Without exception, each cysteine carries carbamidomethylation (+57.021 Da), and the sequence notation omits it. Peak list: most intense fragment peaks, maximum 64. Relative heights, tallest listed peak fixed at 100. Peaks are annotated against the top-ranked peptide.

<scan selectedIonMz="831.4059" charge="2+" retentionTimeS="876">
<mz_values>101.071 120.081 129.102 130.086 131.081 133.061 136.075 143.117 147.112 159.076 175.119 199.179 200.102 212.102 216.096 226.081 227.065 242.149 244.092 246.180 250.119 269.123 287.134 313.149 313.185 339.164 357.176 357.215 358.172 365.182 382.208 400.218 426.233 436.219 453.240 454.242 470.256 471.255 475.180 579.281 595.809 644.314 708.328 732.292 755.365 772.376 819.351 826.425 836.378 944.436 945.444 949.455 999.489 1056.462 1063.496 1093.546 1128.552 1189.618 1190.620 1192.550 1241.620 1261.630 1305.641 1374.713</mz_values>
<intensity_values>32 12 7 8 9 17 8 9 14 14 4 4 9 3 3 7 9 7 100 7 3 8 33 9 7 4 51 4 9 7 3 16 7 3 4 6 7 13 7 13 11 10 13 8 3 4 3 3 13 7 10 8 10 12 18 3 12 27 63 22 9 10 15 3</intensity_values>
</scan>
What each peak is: y1 = 147.112, y2 = 246.180, y5 = 579.281, y6 = 708.328, y7 = 836.378, y8 = 949.455, y9 = 1063.496, y10 = 1192.550, y11 = 1305.641, b2 = 244.092, b3 = 357.176, b4 = 470.256, b7 = 826.425, y1-H2O = 129.102, y1-NH3 = 130.086, y3-H2O = 357.215, y7-CH4SO = 772.376, y7-NH3 = 819.351, y10-CH4SO = 1128.552, y11-H2O++ = 644.314, b2-H2O = 226.081, b2-NH3 = 227.065, b3-H2O = 339.164, b4-NH3 = 453.240, a2 = 216.096, int. QL = 242.149, imm Q = 101.071
Proposed peptides: {"DQLLENLQEGM[+15.9949]EVK": "almost certain"}
PTMs: oxidation on M11; Chemical formula: C69H116N18O27S; Matched intensity: 50%; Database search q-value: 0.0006; Order not fixed by the main ion series: D1-Q2, G10-E12

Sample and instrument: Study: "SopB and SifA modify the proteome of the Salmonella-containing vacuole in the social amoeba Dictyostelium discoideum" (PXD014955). The study covers Dictyostelium discoideum and Salmonella enterica subsp. enterica serovar Typhimurium str. 14028S. Conditions of this sample: fraction: gel slice 4. The sample was digested using trypsin. Acquisition: HCD on Q Exactive.